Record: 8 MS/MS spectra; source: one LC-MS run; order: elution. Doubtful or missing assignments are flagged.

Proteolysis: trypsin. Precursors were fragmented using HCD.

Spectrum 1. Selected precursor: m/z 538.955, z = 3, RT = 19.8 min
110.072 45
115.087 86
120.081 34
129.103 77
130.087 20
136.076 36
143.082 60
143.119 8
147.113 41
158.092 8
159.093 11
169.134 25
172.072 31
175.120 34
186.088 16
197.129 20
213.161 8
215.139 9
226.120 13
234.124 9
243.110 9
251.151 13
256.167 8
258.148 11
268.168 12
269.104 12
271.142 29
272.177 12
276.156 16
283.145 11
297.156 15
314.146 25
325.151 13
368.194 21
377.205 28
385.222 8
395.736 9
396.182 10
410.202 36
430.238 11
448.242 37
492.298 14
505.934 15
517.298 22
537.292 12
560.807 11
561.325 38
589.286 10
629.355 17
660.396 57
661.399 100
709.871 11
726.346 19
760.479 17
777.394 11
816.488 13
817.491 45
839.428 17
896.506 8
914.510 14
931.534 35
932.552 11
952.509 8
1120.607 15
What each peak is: 175.120 -> y_1 | 589.286 -> y_4 | 726.346 -> y_5 | 839.428 -> y_6 | 952.509 -> y_7 | 1120.607 -> y_9 | 560.807 -> y_9++ | 709.871 -> y_12++ | 505.934 -> y_13+++ | 197.129 -> b_2 | 158.092 -> y_1-NH3 | 169.134 -> a_2 | 110.072 -> immonium H | 136.076 -> immonium Y
Ranked matches:
* VPPSNPAILHNYHR: 99%

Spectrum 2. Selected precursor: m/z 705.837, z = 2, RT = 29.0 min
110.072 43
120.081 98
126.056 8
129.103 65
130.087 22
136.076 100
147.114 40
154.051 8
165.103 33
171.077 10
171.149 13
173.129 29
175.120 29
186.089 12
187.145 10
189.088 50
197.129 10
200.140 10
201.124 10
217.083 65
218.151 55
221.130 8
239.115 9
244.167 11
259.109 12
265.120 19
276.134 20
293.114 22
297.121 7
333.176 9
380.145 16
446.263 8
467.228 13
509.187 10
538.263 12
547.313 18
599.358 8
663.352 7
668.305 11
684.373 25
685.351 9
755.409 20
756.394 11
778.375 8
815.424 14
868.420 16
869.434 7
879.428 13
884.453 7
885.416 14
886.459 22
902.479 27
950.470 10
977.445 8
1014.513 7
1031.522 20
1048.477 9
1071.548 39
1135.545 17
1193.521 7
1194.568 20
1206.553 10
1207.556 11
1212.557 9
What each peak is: 175.120 -> y_1 | 663.352 -> y_5 | 778.375 -> y_6 | 879.428 -> y_7 | 950.470 -> y_8 | 1135.545 -> y_10 | 276.134 -> b_2 | 815.424 -> y_7-CH4SO | 1071.548 -> y_10-CH4SO | 259.109 -> b_2-NH3 | 120.081 -> immonium F
Ranked matches:
* FQGQATDVELM[+15.9949]R: 70%
* FQGQATDVEIM[+15.9949]R: 30%
These differ only by I and L, which have the same mass.

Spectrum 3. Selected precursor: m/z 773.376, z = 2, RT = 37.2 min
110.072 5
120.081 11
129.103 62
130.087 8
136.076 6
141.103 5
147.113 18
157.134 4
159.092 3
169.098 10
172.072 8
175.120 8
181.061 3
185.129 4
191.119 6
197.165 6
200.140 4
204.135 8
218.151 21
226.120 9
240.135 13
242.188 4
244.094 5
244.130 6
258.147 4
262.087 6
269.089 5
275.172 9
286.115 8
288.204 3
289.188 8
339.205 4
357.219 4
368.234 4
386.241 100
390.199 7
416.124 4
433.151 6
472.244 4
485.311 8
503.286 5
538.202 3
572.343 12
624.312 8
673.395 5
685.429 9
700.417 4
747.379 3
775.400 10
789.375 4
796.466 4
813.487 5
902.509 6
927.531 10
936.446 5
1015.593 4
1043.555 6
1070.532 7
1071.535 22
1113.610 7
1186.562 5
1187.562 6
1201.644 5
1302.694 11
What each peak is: 147.113 -> y_1 | 218.151 -> y_2 | 289.188 -> y_3 | 386.241 -> y_4 | 485.311 -> y_5 | 572.343 -> y_6 | 685.429 -> y_7 | 813.487 -> y_8 | 927.531 -> y_9 | 1113.610 -> y_10 | 172.072 -> b_2 | 286.115 -> b_3 | 433.151 -> b_4 | 129.103 -> y_1-H2O | 130.087 -> y_1-NH3 | 200.140 -> y_2-H2O | 368.234 -> y_4-H2O | 796.466 -> y_8-NH3 | 269.089 -> b_3-NH3 | 416.124 -> b_4-NH3 | 141.103 -> PA-CO internal | 169.098 -> PA internal | 240.135 -> PAA internal | 262.087 -> NM[+15.9949] internal | 339.205 -> VPAA internal | 159.092 -> immonium W
Ranked matches:
* GNNM[+15.9949]WNQLSVPAAK: 99%

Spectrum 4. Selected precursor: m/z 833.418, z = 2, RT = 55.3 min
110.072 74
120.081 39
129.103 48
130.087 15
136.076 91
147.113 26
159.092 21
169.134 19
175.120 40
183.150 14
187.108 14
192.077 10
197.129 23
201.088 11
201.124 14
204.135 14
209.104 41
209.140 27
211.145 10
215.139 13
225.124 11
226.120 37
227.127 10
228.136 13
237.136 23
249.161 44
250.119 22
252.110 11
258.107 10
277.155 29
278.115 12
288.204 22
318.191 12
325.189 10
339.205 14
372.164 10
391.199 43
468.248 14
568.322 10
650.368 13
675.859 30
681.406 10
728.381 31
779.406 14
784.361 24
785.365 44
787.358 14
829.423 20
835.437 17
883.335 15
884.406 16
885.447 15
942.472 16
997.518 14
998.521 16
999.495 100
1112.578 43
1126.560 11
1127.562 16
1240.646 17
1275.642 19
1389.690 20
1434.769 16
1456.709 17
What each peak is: 175.120 -> y_1 | 650.368 -> y_5 | 779.406 -> y_6 | 942.472 -> y_7 | 999.495 -> y_8 | 1112.578 -> y_9 | 1275.642 -> y_10 | 1389.690 -> y_11 | 277.155 -> b_2 | 391.199 -> b_3 | 249.161 -> a_2 | 136.076 -> immonium Y
Ranked matches:
* YLNYLGYEVNYVR: 99%

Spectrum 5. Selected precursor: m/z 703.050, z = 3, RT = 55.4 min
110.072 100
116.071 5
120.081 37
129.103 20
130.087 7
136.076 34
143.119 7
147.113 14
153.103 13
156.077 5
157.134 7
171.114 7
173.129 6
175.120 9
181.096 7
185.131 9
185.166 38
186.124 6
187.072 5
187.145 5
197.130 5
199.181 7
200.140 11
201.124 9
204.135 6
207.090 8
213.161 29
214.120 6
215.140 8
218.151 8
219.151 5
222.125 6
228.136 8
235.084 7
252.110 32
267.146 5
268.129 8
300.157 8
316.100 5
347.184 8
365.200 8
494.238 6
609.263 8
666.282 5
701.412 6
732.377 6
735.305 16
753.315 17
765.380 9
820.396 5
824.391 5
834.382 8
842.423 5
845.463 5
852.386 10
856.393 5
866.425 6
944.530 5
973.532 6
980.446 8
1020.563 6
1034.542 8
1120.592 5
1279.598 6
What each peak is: 147.113 -> y_1 | 218.151 -> y_2 | 732.377 -> y_6 | 845.463 -> y_7 | 944.530 -> y_8 | 213.161 -> b_2 | 129.103 -> y_1-H2O | 130.087 -> y_1-NH3 | 200.140 -> y_2-H2O | 201.124 -> y_2-NH3 | 185.166 -> a_2 | 143.119 -> AV-CO internal | 171.114 -> AV internal | 186.124 -> VN-CO internal | 214.120 -> VN internal | 252.110 -> GGH internal | 110.072 -> immonium H | 120.081 -> immonium F | 136.076 -> immonium Y
Ranked matches:
* VLIVNTNSGGHAVIGFYFAK: 90%

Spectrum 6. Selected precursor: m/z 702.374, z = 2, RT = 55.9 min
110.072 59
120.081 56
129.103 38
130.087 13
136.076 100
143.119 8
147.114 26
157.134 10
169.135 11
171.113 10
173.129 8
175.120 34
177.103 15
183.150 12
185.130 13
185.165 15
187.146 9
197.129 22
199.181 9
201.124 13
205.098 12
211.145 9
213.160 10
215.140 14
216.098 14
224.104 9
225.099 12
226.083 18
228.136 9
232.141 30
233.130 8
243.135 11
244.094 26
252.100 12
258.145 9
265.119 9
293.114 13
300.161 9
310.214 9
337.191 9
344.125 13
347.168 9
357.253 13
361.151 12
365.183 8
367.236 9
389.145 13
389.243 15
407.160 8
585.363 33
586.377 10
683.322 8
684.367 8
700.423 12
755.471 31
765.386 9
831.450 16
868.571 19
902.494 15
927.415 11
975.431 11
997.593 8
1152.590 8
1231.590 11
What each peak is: 147.114 -> y_1 | 389.243 -> y_3 | 585.363 -> y_5 | 755.471 -> y_7 | 997.593 -> y_9 | 244.094 -> b_2 | 407.160 -> b_3 | 129.103 -> y_1-H2O | 130.087 -> y_1-NH3 | 258.145 -> y_2-H2O | 226.083 -> b_2-H2O | 389.145 -> b_3-H2O | 216.098 -> a_2 | 310.214 -> LPV internal | 367.236 -> GLPV internal | 136.076 -> immonium Y
Ranked matches:
* ENYEIGLPVIEK: 99%

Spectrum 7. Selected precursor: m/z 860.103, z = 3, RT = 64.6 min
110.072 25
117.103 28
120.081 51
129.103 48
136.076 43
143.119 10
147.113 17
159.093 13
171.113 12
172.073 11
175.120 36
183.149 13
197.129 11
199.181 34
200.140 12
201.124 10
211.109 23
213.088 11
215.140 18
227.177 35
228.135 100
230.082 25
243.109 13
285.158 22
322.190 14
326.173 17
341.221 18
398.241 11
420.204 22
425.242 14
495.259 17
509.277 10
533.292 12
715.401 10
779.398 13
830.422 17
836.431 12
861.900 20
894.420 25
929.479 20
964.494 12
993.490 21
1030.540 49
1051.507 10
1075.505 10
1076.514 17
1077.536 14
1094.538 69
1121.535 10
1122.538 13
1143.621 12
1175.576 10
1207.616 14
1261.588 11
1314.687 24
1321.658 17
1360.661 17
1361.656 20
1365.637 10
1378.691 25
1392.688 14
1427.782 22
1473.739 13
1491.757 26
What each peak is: 175.120 -> y_1 | 1261.588 -> y_10 | 1360.661 -> y_11 | 1473.739 -> y_12 | 1051.507 -> b_18-NH3++ | 110.072 -> immonium H | 136.076 -> immonium Y | 1361.656 -> y_11 13C
Ranked matches:
* YM[+15.9949]TGVPDIVIIVDQHEEYTALR: 60%
Likely interfering peptide: VQLGNITVDM[+15.9949]VLGGMR/2 at m/z 859.95, with 228.135 -> b_2 | 341.221 -> b_3 | 398.241 -> b_4 | 420.204 -> y_4 | 894.420 -> y_8 | 993.490 -> y_9 | 1094.538 -> y_10 | 1207.616 -> y_11 | 1321.658 -> y_12 | 1491.757 -> y_14

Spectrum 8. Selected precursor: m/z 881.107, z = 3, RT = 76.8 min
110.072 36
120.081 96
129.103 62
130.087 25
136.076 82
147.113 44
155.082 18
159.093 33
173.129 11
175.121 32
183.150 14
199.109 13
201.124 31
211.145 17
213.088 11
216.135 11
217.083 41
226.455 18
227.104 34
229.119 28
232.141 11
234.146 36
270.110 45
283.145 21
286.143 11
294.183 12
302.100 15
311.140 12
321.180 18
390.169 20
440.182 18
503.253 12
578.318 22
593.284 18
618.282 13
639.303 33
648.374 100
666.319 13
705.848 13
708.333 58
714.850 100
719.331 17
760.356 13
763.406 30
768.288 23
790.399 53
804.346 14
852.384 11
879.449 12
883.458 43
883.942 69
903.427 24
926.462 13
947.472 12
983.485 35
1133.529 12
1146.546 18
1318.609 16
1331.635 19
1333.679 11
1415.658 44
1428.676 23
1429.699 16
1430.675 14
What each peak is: 147.113 -> y_1 | 234.146 -> y_2 | 321.180 -> y_3 | 578.318 -> y_6 | 790.399 -> y_8 | 1331.635 -> y_13 | 666.319 -> y_13++ | 1428.676 -> y_14 | 714.850 -> y_14++ | 311.140 -> b_2 | 440.182 -> b_3 | 129.103 -> y_1-H2O | 130.087 -> y_1-NH3 | 216.135 -> y_2-H2O | 705.848 -> y_14-H2O++ | 926.462 -> y_18-NH3++ | 283.145 -> a_2 | 294.183 -> VPP internal | 639.303 -> PPSLED internal | 120.081 -> immonium F | 136.076 -> immonium Y
Ranked matches:
* FYELYGIVEVPPSLEDPDTGVSSK: 90%